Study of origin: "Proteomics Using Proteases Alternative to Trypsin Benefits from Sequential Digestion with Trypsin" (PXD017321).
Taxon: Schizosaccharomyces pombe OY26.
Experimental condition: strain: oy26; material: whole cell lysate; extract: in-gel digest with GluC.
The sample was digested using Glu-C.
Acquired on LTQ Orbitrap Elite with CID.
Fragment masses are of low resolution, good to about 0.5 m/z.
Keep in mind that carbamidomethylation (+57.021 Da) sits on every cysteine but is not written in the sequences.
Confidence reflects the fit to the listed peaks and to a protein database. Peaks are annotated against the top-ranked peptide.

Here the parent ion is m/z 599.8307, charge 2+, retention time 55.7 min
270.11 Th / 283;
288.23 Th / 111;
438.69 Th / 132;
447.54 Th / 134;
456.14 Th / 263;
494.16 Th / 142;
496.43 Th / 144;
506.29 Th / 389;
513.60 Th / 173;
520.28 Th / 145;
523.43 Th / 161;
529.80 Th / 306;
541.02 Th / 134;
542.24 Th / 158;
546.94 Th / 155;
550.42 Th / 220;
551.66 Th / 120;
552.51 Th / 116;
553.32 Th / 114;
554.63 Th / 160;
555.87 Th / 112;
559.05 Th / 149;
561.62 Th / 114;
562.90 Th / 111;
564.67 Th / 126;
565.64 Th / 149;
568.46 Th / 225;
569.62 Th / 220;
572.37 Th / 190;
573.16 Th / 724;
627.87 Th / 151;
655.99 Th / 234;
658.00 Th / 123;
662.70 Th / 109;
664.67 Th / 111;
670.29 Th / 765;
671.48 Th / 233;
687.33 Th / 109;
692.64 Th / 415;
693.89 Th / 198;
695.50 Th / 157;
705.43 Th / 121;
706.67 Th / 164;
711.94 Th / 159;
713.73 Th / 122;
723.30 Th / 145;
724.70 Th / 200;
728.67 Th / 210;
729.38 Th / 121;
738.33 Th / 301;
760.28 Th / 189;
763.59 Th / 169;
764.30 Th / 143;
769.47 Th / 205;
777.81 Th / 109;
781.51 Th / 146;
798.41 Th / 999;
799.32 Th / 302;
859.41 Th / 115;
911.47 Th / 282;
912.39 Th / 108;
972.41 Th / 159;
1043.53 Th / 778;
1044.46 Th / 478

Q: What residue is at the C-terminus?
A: Histidine (H).

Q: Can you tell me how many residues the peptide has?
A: It has 11 residues.

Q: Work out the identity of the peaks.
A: 670.29 is y_6 | 798.41 is y_7 | 911.47 is y_8 | 506.29 is y_9^2+ | 288.23 is b_3 | 859.41 is b_8 | 1043.53 is b_10 | 270.11 is b_3-H2O | 671.48 is y_6 13C | 799.32 is y_7 13C | 912.39 is y_8 13C | 1044.46 is b_10 13C

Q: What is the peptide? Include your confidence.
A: TSVIQSSRLAH [99%]

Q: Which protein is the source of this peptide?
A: Large ribosomal subunit protein eL36A (rpl3601, Q92365), residues 89 to 99 (shared; other genes: 1).

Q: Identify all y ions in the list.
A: y6, y7, y8 and y9.